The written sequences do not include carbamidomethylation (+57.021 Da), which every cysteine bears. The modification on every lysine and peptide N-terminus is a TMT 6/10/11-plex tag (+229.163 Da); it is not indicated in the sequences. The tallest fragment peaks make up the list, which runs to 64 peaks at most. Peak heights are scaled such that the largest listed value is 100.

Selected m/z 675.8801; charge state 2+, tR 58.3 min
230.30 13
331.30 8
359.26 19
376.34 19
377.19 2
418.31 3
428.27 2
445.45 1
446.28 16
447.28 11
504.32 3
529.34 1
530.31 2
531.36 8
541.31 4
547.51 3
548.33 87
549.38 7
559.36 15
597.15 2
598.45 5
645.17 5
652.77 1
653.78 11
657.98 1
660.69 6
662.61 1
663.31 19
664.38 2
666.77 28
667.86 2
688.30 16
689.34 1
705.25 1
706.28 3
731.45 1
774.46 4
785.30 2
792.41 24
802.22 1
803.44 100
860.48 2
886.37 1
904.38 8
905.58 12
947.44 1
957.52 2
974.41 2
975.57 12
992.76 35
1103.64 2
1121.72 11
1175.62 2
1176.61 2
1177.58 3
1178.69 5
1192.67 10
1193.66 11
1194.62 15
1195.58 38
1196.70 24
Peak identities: 376.34 (y1), 548.33 (y3), 663.31 (y4), 792.41 (y5), 905.58 (y6), 992.76 (y7), 359.26 (b1), 446.28 (b2), 559.36 (b3), 688.30 (b4), 803.44 (b5), 904.38 (b6), 975.57 (b7), 530.31 (y3-18), 774.46 (y5-18), 541.31 (b3-18), 957.52 (b7-18), 331.30 (a1), 418.31 (a2), 531.36 (a3 or y3-17), 666.77 (prec-18^2), 377.19 (y1+i), 549.38 (y3+i), 664.38 (y4+i), 689.34 (b4+i)
Ranking:
#1 ESIEDTAK, very strong, 99%
Calculated mass: 1349.7444 Da
Precursor error: +0.9 ppm
Bond coverage: 7 of 7
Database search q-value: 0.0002
Residues the ladder does not order: none

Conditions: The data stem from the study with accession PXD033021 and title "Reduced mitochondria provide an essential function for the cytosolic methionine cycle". The sample was obtained from Paratrimastix pyriformis. The sample: material: cells; tmt channels: differential centrifugation subcellular fractions (LOPIT). The digest was prepared with trypsin. Acquisition: CID on Orbitrap Fusion. Fragment tolerance: 0.5 m/z.